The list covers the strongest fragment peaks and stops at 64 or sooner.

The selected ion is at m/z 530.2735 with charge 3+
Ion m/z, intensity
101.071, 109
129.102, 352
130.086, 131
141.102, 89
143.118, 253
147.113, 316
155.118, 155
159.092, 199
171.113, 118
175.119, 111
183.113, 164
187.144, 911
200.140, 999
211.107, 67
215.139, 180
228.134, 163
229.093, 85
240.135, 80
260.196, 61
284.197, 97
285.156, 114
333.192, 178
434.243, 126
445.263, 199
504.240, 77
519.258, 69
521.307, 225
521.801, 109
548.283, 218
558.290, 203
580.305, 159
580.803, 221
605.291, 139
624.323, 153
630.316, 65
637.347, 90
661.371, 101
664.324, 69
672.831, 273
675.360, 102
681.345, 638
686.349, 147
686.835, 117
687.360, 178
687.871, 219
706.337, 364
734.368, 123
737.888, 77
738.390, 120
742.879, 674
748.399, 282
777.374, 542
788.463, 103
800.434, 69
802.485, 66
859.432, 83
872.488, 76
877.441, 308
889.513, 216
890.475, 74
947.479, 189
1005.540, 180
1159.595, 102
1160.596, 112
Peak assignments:
mz,ion
147.113,y1 +K
333.192,y2 +W
434.243,y3 +T
548.283,y4 +N
661.371,y5 +L
748.399,y6 +S
877.441,y7 +E
1005.540,y8 +K
624.323,y10++ +NQ
681.345,y11++ +N
737.888,y12++ +I
228.134,b2 +NI
129.102,y1-H2O
130.086,y1-NH3
859.432,y7-H2O
558.290,y9-H2O++
672.831,y11-NH3++
211.107,b2-NH3
200.140,a2
101.071,imm Q
159.092,imm W
738.390,y12++ isotope
Candidate sequences:
1) NINNQKESLNTWK | very high
Modified residues: none | Error: -1.2 ppm | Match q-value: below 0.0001 | Protein: Chromosome segregation protein (Celly_2408, F0RHF9) | Position in protein: 645-657 | Order not fixed by the main ion series: N4-Q5
Probable second peptide in the scan: LGIATTAEER (2+), giving b2 171.113, y1 175.119, b3 284.197, y4 504.240, y5 605.291, y6 706.337, y7 777.374, y9 947.479

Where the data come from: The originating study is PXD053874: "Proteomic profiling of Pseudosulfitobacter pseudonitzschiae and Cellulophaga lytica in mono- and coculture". The study covers Cellulophaga lytica and Pseudosulfitobacter pseudonitzschiae. The sample: material: cells from agar colonies; medium: RMAR agar (1.2% agar). The digest was prepared with trypsin. Mass spectrometer Orbitrap Exploris 480, fragmentation HCD.